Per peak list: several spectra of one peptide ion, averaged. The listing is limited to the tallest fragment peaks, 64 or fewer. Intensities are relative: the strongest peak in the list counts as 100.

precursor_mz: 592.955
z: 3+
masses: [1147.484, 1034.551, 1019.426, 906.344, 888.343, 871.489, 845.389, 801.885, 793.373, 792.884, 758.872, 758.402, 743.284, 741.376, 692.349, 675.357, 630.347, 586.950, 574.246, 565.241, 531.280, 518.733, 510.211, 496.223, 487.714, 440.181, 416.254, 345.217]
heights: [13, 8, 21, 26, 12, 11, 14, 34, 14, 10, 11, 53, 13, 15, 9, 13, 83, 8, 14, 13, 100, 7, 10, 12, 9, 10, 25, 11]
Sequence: SSSDQHTYLQVDALGR
Certainty: secure
Calculated monoisotopic mass: 1775.8438 Da
Matched intensity: 72%
Stretches of unproven order: S1-T7, L14-R16
Annotation: y3 = 345.217 | y4 = 416.254 | y5 = 531.280 | y6 = 630.347 | y7 = 758.402 | y8 = 871.489 | y9 = 1034.551 | b7 = 743.284 | b8 = 906.344 | b9 = 1019.426 | b10 = 1147.484 | b10 2+ = 574.246 | y7-NH3 = 741.376 | y12-NH3 2+ = 692.349 | b10-H2O 2+ = 565.241

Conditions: organism=Zea mays. Note that fragmentation was by CID.